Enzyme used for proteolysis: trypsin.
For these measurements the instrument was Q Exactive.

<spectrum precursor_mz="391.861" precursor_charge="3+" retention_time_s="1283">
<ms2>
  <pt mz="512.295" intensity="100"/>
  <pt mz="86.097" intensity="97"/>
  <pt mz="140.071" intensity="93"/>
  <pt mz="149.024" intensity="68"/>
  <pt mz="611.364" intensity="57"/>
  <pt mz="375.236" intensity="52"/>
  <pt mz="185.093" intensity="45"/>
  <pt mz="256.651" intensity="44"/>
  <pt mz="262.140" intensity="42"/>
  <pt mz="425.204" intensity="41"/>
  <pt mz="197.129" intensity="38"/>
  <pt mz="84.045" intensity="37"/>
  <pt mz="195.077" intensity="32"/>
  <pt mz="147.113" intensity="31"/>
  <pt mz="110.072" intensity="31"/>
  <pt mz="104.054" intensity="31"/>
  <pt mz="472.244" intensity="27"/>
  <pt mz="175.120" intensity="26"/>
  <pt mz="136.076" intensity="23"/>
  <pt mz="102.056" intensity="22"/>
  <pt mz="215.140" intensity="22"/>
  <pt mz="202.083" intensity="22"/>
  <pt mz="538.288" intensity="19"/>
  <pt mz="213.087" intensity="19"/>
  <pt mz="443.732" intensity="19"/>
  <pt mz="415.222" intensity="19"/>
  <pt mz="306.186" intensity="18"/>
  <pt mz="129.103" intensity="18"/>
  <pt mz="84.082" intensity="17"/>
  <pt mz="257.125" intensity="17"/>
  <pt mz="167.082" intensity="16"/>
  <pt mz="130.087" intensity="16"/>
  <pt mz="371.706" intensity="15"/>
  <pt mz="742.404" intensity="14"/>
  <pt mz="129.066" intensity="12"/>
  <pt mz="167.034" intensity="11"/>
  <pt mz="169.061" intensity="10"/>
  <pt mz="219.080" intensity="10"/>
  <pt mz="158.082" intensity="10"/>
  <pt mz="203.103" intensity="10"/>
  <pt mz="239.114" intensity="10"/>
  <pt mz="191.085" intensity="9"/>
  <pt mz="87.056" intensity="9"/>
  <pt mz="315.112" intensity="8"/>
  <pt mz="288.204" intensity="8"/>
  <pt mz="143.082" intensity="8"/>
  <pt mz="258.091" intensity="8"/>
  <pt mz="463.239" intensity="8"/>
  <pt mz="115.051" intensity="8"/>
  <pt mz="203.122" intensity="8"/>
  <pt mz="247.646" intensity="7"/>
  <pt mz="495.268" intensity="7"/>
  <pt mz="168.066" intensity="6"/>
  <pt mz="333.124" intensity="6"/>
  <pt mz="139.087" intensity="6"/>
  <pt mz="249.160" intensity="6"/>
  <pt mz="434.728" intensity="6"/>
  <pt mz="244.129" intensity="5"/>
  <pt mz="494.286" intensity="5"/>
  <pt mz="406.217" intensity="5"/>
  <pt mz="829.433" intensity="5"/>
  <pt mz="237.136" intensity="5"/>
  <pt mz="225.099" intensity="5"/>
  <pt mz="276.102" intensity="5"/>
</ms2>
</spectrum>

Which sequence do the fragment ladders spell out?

Precursor (3+) at m/z 391.861: neutral mass 1172.561 Da.

Beginning at water plus a proton (19.018), read the y ions from the C-terminus:
y1 175.120: +156.102 = R
y2 288.204: +113.084 = L/I
y3 375.236: +87.032 = S
y4 512.295: +137.059 = H
y5 611.364: +99.069 = V
y6 742.404: +131.040 = M
y7 829.433: +87.029 = S
What remains between the final y ion and the whole peptide (MH+)? 344.14 = unidentified residues

Together the steps give {344.14}SMVHSLR, with each open stretch written as its mass. Any L could be I.

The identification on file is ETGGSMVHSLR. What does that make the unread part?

ETGG accounts for the 344.14 gap (calc. 344.133).
The peptide's calculated mass is 1172.561 Da.

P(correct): 99%
Fragment annotation: y4 (512.295), immonium L/I (86.097), y5 (611.364), y3 (375.236), y4^2 (256.651), immonium E-18 (84.045), immonium H (110.072), immonium M (104.054), y9^2 (472.244), y1 (175.120), a1 (102.056), int GGS (202.083), b2-18 (213.087), y8^2 (443.732), y7^2 (415.222), y5^2 (306.186), y6^2 (371.706), y6 (742.404), int SM (219.080), a2 (203.103), int SM-28 (191.085), int GG-28 (87.056), y2 (288.204), int GSM-18 (258.091), y9-18^2 (463.239), int GG (115.051), y4-18^2 (247.646), y4-17 (495.268), int GGSM (333.124), y8-18^2 (434.728), y4-18 (494.286), y7-18^2 (406.217), y7 (829.433), int VH (237.136), int HS (225.099), int GSM (276.102)